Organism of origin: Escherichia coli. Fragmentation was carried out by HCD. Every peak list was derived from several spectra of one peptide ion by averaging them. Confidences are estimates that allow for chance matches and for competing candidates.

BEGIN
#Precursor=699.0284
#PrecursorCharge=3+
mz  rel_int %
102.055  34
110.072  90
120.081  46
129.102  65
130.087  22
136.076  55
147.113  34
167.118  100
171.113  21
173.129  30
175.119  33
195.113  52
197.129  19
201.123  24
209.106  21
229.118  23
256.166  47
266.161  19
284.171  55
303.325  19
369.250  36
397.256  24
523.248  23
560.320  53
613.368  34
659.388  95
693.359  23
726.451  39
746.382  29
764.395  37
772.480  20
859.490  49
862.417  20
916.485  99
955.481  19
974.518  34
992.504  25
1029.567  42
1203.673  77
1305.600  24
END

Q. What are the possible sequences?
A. ET(+42.01)IHLGALDEDSIVYIHK
Est. probability: 0.99
Could also be: none

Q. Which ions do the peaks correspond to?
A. y5 (659.388), H immonium (110.072), y1-H2O (129.102), y2 (284.171), Y immonium (136.076), y4 (560.320), b7 (764.395), y8 (974.518), a1 (102.055), y1 (147.113), int. SI-CO (173.129), b7-H2O (746.382), b9 (992.504), int. SI (201.123), b12-H2O (1305.600), y3 (397.256), int. LD (229.118), b6 (693.359), b4 (523.248), y1-NH3 (130.087), int. LG (171.113), y6 (772.480), y2-H2O (266.161)

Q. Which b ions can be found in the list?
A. b4, b6, b7 and b9.

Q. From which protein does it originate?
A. HTH-type transcriptional regulator KdgR (kdgR, P76268), residues 106 to 123.

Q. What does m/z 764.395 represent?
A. It is b7 at m/z 764.395: the first 7 residues (ETIHLGA), charge 1+.